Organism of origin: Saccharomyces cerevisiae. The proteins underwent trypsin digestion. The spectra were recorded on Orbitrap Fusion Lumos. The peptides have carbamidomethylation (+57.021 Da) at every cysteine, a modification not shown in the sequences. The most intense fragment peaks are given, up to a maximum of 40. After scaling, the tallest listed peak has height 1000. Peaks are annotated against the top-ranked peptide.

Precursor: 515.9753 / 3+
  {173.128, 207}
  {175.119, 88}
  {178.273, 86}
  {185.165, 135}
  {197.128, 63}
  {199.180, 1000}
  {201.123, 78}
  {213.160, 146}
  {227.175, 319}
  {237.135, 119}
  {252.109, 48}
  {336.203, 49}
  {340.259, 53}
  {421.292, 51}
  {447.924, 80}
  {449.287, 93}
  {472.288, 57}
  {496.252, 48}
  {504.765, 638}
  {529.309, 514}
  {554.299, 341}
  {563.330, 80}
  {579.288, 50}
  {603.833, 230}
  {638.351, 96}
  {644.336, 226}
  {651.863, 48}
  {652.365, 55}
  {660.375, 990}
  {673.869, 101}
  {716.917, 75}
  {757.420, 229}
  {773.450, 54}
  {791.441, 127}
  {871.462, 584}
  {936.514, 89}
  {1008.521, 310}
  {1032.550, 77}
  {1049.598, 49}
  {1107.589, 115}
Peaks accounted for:
173.13	SI-CO internal
175.12	y1
185.17	LV-CO internal
199.18	a2
201.12	SI internal
213.16	LV internal
227.18	b2
237.14	VH internal
252.11	HN internal
336.20	VVH internal
340.26	b3
449.29	LVVH internal
472.29	y4
496.25	y9-NH3++
504.77	y9++
529.31	y5
554.30	y10++
603.83	y11++
644.34	y6
651.86	y12-NH3++
652.37	y12-NH3++ iso1
660.38	y12++
716.92	y13++
757.42	y7
871.46	y8
1008.52	y9
1107.59	y10
Putative peptide: LILVVHNLDGPSIR
Reliability: 99%
Other possibilities: none in contention
Theoretical neutral mass: 1544.9039 Da | Bonds covered: 11 of 13 | Organism: Saccharomyces cerevisiae | Observed mass: 1544.904 Da | Order taken from the database: P11-I13